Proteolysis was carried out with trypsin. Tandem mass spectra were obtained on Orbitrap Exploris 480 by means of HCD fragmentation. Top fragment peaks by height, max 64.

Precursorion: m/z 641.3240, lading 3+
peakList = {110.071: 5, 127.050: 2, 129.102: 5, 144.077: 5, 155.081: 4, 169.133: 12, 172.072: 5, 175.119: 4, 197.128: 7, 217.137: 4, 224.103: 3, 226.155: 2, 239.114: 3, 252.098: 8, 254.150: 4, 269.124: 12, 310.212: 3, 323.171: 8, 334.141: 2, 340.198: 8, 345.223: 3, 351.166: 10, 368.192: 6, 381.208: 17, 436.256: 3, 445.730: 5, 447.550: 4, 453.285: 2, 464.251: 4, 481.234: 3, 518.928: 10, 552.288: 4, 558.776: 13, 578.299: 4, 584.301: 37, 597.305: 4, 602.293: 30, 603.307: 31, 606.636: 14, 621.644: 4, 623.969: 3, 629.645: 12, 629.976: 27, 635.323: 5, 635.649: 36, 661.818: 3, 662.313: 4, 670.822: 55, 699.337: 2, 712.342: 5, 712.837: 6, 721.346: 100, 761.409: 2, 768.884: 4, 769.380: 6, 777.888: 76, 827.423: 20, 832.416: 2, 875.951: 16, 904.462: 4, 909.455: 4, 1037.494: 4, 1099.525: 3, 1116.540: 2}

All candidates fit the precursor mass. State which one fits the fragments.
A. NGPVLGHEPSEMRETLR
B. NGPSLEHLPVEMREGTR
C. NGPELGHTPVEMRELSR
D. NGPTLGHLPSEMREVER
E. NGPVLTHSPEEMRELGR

E
Matched fragment ions of the b and y series: 9 for A, 6 for B, 6 for C, 7 for D and 17 for E.

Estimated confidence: near certain
Peak assignments:
y1 175.119
y3 345.223
y6 761.409
y6(2+) 381.208
y7(2+) 445.730
y9 1116.540
y9(2+) 558.776
y10(2+) 602.293
y11(2+) 670.822
y12(2+) 721.346
y13(2+) 777.888
y14(2+) 827.423
y15(2+) 875.951
y15(3+) 584.301
y16(2+) 904.462
y16(3+) 603.307
b2 172.072
b3 269.124
b4 368.192
y9-17 1099.525
y11-18(2+) 661.818
y11-17(2+) 662.313
y12-18(2+) 712.342
y12-17(2+) 712.837
y13-18(2+) 768.884
y13-17(2+) 769.380
b3-17 252.098
b4-17 351.166
b5-17 464.251
a2 144.077
a4 340.198
precursor-18(3+) 635.323
precursor-17(3+) 635.649
GP internal 155.081
PV-28 internal 169.133
PV internal 197.128
TH internal 239.114
GPV internal 254.150
PVL internal 310.212
imm H 110.071